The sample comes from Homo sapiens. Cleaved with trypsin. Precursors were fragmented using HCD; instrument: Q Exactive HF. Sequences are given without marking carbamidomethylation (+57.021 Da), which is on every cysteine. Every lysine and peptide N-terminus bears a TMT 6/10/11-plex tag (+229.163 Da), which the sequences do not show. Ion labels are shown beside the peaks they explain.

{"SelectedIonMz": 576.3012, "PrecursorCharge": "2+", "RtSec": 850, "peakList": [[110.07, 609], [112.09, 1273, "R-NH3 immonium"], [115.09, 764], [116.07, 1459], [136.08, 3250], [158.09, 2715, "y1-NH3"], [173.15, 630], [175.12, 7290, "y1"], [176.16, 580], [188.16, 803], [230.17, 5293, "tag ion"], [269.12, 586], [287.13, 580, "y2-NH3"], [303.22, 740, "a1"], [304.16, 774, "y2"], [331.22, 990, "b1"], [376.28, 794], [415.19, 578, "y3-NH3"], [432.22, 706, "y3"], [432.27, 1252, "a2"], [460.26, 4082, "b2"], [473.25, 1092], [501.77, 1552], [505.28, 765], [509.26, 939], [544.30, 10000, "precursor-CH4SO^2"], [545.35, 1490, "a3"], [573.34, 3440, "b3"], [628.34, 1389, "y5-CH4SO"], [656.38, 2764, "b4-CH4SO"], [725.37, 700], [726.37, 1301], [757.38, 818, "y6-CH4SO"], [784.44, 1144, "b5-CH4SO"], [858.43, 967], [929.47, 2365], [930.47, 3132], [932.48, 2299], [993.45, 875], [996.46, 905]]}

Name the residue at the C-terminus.
That is arginine (R).

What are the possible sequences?
TELM[Oxidation]QER (confident)

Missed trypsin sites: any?
None were missed.

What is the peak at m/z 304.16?
The signal at m/z 304.16 is annotated y2: the last 2 residues (ER), charge 1+.

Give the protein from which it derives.
Cingulin (CGN, Q9P2M7), residues 1004 to 1010.

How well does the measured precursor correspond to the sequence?
Computed m/z 576.3000, giving +2.0 ppm error.